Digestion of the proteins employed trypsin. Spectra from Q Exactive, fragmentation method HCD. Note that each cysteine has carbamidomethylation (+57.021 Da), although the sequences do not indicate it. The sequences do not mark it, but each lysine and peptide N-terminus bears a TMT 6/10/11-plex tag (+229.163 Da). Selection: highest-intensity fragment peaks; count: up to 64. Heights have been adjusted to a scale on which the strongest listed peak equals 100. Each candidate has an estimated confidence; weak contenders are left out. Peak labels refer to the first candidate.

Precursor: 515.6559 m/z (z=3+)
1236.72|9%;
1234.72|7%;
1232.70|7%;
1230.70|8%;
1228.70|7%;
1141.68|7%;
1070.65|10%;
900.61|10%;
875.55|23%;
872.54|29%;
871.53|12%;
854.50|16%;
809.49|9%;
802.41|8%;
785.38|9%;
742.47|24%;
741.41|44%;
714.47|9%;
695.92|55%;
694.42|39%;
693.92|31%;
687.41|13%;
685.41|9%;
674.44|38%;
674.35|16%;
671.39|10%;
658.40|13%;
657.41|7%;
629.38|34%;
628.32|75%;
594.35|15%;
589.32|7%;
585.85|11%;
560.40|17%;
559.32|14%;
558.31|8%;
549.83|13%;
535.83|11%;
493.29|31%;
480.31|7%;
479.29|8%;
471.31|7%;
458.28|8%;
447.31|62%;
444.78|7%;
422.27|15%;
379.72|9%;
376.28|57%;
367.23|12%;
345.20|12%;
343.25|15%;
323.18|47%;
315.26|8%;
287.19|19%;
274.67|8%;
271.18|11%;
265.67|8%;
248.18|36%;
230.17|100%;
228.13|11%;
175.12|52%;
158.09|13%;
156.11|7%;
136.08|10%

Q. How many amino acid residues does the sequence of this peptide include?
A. 10 residues in total.

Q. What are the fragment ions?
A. 230.17 = intact tag, 265.67 = b3²⁺, 323.18 = b4²⁺, 376.28 = y1, 379.72 = b5²⁺, 447.31 = y2, 493.29 = b7²⁺, 549.83 = b8²⁺, 560.40 = y3, 628.32 = b4-NH3, 657.41 = y4-NH3, 674.44 = y4, 741.41 = b5-NH3, 854.50 = b6-NH3, 900.61 = y6

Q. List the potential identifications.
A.
1. SGRDLINLAK, near certain, 99%

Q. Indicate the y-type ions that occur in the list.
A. y1, y2, y3, y4 and y6.

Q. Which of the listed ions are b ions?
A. b3, b4, b5, b7 and b8.